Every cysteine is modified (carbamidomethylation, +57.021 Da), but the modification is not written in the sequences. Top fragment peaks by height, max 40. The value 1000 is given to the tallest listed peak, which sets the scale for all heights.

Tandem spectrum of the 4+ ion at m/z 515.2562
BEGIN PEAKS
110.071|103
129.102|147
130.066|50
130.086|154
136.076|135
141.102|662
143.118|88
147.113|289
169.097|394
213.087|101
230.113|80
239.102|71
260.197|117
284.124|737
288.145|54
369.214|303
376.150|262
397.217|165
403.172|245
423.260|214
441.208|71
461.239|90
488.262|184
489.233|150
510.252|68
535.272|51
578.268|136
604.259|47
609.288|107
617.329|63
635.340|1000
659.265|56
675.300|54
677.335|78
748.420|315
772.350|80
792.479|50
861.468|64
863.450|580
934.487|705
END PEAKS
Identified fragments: none made
Best hit: no reliable match
Measured neutral mass: 2056.996 Da

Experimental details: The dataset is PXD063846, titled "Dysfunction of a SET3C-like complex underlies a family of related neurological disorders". Taxonomy: Mus musculus. Sample conditions: strain: Flp-In T-REx 293; material: cells; genotype: TBLR1 knockout; treatment: bait: wild-type TBLR1-mCherry. Digestion of the proteins employed trypsin. Fragmentation was carried out by HCD.